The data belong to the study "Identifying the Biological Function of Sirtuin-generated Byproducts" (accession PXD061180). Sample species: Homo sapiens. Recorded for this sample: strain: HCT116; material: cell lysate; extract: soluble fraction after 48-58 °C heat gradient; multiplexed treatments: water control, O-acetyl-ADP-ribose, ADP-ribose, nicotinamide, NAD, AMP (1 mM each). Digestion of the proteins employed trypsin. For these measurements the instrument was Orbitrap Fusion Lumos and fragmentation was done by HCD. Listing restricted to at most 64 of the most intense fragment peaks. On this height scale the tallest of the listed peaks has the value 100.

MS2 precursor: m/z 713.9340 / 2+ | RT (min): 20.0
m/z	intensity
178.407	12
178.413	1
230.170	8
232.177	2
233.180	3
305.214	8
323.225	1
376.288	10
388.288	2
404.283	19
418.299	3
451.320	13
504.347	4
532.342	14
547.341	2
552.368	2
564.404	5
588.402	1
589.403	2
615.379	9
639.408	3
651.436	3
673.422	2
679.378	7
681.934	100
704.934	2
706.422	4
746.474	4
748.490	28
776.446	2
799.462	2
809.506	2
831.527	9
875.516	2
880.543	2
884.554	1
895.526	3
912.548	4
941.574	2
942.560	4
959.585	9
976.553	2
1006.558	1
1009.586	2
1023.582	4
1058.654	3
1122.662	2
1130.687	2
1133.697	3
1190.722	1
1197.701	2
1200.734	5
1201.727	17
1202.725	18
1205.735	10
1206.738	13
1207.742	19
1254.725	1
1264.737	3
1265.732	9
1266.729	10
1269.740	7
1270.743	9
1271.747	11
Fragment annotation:
451.320,y1
564.404,y2
651.436,y3
748.490,y4
895.526,y5
1023.582,y6
404.283,b1
532.342,b2
679.378,b3
976.553,b6
831.527,y5-CH4SO
959.585,y6-CH4SO
1006.558,y6-NH3
615.379,b3-CH4SO
799.462,b5-CH4SO
912.548,b6-CH4SO
376.288,a1
504.347,a2
681.934,precursor-CH4SO^2
704.934,precursor-H2O^2
305.214,whole tag
Rank 1: (tmtpro)-VQM(ox)PSLK(tmtpro)
Probability correct: 0.99
PTMs: a TMTpro tag on the N-terminus, oxidation on M3 and a TMTpro tag on K7
Chemical formula: C51[13C]14H113N11[15N]4O17S
Monoisotopic mass: 1425.8511 Da
Error: +1.7 ppm
Share of listed intensity explained: 54%
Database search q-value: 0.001
From protein: Protein AHNAK2 (AHNAK2, Q8IVF2)
Taxon: Homo sapiens
Precursor neutral mass: 1425.853 Da